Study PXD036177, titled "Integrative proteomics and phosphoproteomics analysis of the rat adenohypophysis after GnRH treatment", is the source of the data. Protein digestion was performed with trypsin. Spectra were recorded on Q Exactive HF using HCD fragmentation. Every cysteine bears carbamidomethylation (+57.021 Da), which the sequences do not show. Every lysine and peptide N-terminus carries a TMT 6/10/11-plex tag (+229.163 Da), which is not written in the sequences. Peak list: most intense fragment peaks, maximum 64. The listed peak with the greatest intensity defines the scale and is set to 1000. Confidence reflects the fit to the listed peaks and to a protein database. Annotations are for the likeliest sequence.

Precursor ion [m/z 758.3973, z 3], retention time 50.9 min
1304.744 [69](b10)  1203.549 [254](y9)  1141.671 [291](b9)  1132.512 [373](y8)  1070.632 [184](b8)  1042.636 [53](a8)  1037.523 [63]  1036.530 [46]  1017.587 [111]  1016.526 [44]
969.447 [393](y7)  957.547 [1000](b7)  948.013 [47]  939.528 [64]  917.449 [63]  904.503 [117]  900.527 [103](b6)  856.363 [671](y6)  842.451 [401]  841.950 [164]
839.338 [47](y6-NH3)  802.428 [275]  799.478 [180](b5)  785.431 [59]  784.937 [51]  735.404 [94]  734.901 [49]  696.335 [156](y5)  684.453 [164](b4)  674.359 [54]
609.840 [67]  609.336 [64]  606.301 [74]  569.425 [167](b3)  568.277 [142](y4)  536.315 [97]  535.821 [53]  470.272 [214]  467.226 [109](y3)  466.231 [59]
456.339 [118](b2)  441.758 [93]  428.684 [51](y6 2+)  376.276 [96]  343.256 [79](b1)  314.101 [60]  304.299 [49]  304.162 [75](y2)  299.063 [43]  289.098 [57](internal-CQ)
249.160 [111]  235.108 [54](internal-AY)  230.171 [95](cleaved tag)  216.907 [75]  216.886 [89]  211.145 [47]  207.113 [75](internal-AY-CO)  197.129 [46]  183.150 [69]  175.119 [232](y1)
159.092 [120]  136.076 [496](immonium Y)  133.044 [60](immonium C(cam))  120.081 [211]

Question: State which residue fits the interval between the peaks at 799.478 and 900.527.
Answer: Gap: 101.049 | Match: threonine (T) | Residue mass: 101.048

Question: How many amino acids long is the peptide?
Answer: 17 residues in total.

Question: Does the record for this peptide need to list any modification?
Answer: No, none.

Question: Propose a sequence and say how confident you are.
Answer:
1. ILLDDTGLAYICQTYER: secure
Looks chimeric with: DELSPASSGNAVYDFFIGR (3+), giving b4 674.359, b6 842.451, y7 917.449, y8 1016.526